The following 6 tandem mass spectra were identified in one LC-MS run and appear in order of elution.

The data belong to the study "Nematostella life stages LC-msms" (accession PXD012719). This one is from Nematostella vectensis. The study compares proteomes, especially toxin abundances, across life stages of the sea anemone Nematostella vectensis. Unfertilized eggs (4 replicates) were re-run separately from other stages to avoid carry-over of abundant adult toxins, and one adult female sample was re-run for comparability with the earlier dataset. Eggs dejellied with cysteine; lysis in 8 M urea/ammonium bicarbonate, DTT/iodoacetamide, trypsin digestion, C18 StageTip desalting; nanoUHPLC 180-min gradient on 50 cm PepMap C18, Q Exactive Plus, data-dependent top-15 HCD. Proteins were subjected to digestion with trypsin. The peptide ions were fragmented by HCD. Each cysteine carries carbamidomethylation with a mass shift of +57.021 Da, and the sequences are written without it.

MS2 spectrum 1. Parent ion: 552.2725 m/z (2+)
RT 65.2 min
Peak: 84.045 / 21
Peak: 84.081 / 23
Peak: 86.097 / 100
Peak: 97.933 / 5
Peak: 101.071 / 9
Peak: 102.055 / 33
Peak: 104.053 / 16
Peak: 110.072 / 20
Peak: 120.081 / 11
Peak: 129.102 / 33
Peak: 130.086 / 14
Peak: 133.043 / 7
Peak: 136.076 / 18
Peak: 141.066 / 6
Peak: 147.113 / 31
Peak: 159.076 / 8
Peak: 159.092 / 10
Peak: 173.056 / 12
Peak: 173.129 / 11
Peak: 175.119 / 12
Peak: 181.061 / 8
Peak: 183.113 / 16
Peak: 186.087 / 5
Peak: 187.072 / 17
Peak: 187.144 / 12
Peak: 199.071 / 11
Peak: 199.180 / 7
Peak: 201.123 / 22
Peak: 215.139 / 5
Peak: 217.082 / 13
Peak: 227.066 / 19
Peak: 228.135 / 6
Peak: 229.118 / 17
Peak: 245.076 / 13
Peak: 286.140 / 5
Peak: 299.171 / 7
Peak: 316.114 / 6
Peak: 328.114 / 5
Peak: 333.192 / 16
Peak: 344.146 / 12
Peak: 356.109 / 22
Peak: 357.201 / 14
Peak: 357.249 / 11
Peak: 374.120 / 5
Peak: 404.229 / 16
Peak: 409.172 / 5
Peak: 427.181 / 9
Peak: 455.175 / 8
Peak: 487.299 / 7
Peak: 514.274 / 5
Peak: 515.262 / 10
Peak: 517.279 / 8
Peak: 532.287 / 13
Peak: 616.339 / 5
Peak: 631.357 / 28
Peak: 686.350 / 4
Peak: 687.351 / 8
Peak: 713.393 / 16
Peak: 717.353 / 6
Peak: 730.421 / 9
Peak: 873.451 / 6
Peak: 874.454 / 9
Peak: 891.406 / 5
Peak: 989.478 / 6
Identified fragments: 147.11 (y1) | 333.19 (y2) | 404.23 (y3) | 532.29 (y4) | 631.36 (y5) | 730.42 (y6) | 245.08 (b2) | 374.12 (b3) | 129.10 (y1-H2O) | 130.09 (y1-NH3) | 514.27 (y4-H2O) | 515.26 (y4-NH3) | 713.39 (y6-NH3) | 357.20 (y6-NH3 2+) | 227.07 (b2-H2O) | 356.11 (b3-H2O) | 455.18 (b4-H2O) | 102.06 (a1) | 217.08 (a2) | 299.17 (int VQA) | 344.15 (int DEV) | 84.05 (immonium E-H2O) | 84.08 (immonium K-NH3) | 101.07 (immonium Q) | 159.09 (immonium W)
Proposed peptide: EDEVVQAWK (almost certain, 99%)
Mods: none | Error: +0.9 ppm | Explained intensity: 47% | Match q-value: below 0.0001

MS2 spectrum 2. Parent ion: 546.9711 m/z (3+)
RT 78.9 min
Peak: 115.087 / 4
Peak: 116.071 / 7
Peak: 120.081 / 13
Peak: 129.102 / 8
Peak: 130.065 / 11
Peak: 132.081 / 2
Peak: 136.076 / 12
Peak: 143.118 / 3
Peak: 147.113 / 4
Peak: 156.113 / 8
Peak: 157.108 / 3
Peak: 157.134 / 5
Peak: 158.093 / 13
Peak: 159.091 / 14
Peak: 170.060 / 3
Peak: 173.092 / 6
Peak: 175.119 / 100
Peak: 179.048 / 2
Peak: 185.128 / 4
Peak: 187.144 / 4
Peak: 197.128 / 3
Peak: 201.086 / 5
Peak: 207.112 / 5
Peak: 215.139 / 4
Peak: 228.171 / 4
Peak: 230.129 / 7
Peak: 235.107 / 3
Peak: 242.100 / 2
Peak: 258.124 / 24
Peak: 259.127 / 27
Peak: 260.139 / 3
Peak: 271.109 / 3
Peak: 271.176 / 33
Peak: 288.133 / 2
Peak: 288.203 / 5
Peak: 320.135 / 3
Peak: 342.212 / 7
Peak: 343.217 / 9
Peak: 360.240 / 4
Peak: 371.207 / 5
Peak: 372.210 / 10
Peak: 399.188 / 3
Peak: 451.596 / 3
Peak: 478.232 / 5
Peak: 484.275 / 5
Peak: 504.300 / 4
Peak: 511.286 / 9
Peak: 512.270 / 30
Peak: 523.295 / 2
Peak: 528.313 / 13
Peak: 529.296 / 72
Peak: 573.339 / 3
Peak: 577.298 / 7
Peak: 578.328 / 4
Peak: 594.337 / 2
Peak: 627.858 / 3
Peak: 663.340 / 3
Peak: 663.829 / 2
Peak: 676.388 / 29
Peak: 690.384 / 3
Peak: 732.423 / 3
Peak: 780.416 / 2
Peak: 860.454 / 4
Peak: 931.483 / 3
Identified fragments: 175.12 (y1) | 573.34 (y5) | 578.33 (y10 2+) | 627.86 (y11 2+) | 676.39 (y12 2+) | 288.13 (b2) | 157.11 (y1-H2O) | 158.09 (y1-NH3) | 230.13 (y4-NH3 2+) | 260.14 (a2) | 159.09 (immonium W)
Proposed peptide: WTPVDRLPTPTTVR (highly likely, 90%)
Mods: none | Error: +1.5 ppm | Explained intensity: 30% | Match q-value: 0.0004

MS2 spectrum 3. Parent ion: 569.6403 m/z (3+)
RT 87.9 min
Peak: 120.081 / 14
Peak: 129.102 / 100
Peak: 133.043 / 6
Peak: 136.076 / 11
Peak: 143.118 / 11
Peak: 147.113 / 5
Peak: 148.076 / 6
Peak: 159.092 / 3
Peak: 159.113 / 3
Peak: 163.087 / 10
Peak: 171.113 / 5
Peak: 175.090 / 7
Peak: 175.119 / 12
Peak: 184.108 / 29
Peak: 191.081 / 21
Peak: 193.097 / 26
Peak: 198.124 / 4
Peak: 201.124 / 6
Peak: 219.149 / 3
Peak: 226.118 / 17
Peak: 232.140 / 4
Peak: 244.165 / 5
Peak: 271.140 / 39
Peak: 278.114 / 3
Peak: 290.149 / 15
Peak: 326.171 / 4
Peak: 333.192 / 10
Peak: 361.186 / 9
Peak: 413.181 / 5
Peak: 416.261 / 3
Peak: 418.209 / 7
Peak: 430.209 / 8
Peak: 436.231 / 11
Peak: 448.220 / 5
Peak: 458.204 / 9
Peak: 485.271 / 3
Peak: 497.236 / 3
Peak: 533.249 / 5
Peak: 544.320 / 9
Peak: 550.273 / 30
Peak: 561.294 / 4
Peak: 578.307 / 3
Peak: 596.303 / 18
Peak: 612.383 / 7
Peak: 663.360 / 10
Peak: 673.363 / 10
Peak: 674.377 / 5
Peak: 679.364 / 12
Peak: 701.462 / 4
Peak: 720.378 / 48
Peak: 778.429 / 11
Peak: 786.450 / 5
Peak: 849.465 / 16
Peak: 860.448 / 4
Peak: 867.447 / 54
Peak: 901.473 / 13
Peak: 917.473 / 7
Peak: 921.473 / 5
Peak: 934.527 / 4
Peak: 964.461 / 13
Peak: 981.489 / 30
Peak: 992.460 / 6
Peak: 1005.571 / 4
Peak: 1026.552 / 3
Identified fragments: 175.12 (y1) | 416.26 (y3) | 544.32 (y4) | 673.36 (y5) | 786.45 (y6) | 901.47 (y7) | 596.30 (b6) | 921.47 (b9)
Proposed peptide: VPVGDQPLDIEQQIR (highly likely, 90%)
Mods: none | Error: -0.5 ppm | Explained intensity: 10% | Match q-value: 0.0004

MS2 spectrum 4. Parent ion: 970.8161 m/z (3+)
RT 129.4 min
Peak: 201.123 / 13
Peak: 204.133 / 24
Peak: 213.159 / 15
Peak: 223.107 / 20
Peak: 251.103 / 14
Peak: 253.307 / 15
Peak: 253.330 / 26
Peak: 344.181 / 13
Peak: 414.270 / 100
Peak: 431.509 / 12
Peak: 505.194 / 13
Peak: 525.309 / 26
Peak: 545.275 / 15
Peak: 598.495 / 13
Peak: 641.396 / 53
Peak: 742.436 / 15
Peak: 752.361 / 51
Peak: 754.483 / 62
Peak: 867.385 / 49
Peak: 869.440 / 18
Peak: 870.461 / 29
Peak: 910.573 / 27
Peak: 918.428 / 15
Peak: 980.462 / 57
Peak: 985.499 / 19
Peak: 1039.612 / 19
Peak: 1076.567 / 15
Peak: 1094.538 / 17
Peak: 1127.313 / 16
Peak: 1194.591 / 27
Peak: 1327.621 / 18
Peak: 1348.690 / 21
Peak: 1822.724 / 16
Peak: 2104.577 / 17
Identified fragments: 204.13 (y2) | 414.27 (y4) | 641.40 (y6) | 754.48 (y7) | 910.57 (y9) | 1039.61 (y10) | 344.18 (b3)
Proposed peptide: IETFPSLETGEGFNADYEGVLVQPIGK (highly likely, 90%)
Mods: none | Error: -2.4 ppm | Explained intensity: 34% | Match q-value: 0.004

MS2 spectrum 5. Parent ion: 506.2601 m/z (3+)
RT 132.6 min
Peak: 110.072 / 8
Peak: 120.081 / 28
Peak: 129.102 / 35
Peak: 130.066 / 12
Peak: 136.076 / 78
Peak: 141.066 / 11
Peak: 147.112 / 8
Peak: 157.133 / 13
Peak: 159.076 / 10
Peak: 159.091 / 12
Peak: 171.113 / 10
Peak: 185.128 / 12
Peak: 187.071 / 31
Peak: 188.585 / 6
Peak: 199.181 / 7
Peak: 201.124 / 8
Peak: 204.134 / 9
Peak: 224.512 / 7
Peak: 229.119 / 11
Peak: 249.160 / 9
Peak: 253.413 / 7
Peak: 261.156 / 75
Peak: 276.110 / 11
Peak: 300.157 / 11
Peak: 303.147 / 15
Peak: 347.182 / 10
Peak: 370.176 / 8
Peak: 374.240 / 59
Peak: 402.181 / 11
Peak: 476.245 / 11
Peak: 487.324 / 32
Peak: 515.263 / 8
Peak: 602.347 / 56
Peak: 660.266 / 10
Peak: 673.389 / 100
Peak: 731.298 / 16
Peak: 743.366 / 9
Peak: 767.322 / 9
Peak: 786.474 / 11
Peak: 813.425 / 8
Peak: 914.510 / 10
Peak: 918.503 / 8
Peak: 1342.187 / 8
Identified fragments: 147.11 (y1) | 204.13 (y2) | 261.16 (y3) | 374.24 (y4) | 487.32 (y5) | 602.35 (y6) | 673.39 (y7) | 786.47 (y8) | 187.07 (b2) | 660.27 (b6) | 731.30 (b7) | 129.10 (y1-H2O) | 159.08 (a2) | 157.13 (int AI-CO) | 171.11 (int LG) | 185.13 (int AI) | 201.12 (int DI-CO) | 229.12 (int DI) | 300.16 (int IAD) | 159.09 (immonium W)
Proposed peptide: ADEWTGAIADILGGK (almost certain, 99%)
Mods: none | Error: +1.0 ppm | Explained intensity: 64% | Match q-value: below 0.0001

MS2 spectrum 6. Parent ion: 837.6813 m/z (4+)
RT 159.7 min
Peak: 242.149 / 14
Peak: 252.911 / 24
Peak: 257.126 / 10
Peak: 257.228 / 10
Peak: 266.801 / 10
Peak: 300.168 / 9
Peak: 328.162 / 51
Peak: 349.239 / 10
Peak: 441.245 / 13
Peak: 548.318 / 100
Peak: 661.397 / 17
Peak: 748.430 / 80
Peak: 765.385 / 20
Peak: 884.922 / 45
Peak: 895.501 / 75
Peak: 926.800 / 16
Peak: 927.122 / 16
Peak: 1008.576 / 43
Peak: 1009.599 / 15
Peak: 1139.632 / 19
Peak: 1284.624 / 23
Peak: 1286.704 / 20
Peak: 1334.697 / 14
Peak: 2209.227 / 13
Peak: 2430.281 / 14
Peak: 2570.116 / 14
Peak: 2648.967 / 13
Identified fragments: 548.32 (y4) | 661.40 (y5) | 748.43 (y6) | 895.50 (y7) | 1008.58 (y8) | 1139.63 (y9) | 1286.70 (y10) | 328.16 (b4) | 441.25 (b5) | 300.17 (a4) | 242.15 (int QI) | 257.13 (int GAQ)
Proposed peptide: AGAQILQVFESHGGLLGHDMFMLFSLPYLR (highly likely, 90%)
Mods: none | Error: -1.0 ppm | Explained intensity: 64% | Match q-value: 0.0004